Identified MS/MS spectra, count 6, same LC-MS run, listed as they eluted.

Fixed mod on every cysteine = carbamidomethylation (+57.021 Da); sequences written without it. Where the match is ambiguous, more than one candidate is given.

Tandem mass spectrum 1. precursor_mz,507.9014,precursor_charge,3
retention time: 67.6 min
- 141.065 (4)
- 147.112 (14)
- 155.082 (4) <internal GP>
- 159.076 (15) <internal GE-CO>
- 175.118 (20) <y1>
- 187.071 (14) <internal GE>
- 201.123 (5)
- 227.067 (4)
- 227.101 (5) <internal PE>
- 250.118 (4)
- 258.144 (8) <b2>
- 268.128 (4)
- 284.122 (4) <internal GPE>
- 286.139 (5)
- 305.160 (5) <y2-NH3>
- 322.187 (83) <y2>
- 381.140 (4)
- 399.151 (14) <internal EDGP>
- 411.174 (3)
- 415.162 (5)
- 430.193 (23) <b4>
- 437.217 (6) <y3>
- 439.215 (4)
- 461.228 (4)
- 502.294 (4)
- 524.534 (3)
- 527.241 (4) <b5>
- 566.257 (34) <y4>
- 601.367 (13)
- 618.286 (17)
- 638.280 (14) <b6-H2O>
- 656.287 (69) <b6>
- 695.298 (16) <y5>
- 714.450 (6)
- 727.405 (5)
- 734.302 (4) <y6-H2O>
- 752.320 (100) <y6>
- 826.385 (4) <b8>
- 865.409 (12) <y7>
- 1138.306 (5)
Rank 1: KEDGPEIGEEDFR isolated at M+1, 99%

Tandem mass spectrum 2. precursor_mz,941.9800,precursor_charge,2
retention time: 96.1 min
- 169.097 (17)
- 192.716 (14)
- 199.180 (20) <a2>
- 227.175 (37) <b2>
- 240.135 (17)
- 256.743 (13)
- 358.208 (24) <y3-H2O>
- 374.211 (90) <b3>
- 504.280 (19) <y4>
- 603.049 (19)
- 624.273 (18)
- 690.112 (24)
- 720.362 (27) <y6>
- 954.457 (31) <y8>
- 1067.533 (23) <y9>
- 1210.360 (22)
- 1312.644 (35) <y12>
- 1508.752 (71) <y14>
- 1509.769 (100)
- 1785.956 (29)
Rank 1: LIM(ox)PVGTSLAYTDQQTK isolated at M+1, 90%

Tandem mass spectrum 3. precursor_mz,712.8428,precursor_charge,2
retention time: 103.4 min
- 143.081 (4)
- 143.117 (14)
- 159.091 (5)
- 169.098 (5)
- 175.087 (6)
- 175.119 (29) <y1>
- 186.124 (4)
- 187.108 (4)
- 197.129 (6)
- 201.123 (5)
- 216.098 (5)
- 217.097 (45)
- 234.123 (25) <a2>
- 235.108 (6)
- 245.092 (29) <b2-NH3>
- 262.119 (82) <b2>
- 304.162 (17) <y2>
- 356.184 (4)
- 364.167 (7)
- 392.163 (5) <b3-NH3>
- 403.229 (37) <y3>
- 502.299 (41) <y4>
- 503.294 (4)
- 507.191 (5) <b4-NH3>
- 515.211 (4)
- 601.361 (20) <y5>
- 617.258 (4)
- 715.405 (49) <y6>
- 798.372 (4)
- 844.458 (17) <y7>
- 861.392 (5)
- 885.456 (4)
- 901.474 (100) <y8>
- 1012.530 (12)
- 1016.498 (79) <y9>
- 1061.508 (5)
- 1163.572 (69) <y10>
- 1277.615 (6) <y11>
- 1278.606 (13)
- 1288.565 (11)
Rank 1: FNFN(deam)GENVVVER, 99%

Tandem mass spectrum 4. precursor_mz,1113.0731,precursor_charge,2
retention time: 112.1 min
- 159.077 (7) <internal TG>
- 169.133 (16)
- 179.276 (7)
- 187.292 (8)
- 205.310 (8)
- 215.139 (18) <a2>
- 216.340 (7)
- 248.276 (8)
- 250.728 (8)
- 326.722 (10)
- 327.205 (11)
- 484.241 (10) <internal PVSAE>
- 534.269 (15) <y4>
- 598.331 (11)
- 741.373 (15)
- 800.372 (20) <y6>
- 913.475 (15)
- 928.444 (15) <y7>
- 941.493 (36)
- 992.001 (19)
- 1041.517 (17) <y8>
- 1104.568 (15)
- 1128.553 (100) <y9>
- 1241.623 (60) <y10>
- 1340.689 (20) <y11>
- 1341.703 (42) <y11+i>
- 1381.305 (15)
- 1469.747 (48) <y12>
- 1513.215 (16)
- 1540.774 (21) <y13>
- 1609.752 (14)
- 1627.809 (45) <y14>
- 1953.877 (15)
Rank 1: EITGPVSAEVISLQHEEMVR isolated at M+1, 99%

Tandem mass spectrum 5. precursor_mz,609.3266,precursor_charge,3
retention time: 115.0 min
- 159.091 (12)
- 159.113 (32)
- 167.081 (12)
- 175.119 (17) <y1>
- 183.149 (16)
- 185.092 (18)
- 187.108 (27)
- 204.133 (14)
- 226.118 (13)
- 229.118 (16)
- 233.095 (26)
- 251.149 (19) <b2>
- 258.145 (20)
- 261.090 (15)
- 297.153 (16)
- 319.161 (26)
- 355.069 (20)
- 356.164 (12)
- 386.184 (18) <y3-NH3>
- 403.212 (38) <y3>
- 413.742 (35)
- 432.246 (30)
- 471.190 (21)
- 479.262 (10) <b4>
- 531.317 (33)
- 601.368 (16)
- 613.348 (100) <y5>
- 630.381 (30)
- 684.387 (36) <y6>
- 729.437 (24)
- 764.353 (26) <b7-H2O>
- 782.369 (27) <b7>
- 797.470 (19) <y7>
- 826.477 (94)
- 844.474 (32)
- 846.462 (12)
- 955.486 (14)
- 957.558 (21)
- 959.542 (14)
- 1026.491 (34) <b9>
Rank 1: IHVETDSPFLAPIPMR isolated at M+3, 99%

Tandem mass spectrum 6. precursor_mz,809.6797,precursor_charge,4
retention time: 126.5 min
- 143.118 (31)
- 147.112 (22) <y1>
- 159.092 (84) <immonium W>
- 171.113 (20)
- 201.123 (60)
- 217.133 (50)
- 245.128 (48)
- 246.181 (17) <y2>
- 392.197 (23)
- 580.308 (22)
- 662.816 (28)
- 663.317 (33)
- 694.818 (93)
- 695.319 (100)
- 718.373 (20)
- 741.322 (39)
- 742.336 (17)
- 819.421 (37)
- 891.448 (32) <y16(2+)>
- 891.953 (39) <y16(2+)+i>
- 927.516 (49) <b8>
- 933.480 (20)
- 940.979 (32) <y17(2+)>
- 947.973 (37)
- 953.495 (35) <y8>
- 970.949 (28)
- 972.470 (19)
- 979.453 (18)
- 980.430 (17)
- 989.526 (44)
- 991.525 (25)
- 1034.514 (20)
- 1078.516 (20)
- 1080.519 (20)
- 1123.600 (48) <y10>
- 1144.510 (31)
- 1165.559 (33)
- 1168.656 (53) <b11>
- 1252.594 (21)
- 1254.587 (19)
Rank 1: KIEQVLTDLGAWVNSDQTLGITEYKGEVK isolated at M+1, 90%

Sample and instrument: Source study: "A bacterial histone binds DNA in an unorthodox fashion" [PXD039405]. Recorded for this sample: organism: Bdellovibrio bacteriovorus; material: cells; extract: whole cell extract; method: Q Exactive, HCD, 120 min gradient. The enzyme used for digestion was trypsin. The fragmentation method was HCD.